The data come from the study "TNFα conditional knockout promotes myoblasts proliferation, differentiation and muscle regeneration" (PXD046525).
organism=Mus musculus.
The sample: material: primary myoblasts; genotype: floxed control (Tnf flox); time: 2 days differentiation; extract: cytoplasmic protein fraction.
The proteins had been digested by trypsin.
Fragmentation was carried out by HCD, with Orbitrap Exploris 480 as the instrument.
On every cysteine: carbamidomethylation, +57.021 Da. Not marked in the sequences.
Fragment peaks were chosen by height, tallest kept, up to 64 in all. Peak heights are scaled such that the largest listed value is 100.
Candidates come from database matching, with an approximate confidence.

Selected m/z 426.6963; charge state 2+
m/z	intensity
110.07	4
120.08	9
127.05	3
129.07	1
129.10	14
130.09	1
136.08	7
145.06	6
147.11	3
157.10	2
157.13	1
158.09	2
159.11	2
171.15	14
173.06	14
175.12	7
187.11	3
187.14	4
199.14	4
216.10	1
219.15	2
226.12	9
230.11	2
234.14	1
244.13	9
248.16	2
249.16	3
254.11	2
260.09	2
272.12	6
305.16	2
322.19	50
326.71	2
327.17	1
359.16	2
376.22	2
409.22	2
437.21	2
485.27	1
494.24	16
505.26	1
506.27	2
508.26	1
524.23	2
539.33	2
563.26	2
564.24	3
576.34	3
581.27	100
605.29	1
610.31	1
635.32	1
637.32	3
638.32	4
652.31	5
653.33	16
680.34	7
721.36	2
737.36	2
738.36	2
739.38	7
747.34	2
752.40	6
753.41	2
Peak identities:
175.12 → y1
322.19 → y2
437.21 → y3
494.24 → y4
581.27 → y5
680.34 → y6
737.36 → y7
173.06 → b2
272.12 → b3
359.16 → b4
158.09 → y1-17
305.16 → y2-17
563.26 → y5-18
564.24 → y5-17
254.11 → b3-18
145.06 → a2
244.13 → a3
129.10 → GV-28 internal
157.10 → GV internal
159.11 → VS-28 internal
187.11 → VS internal
260.09 → SGD internal
120.08 → Imm-F
Proposed sequence: DGVSGDFR [99%]
Modifications: none
Molecular formula: C35H53N11O14
Theoretical neutral mass: 851.3773 Da
Precursor mass error: +0.8 ppm
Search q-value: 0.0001
Protein: Ribosyldihydronicotinamide dehydrogenase [quinone] (Nqo2, Q9JI75)
Location: 159-166
Measured neutral mass: 851.378 Da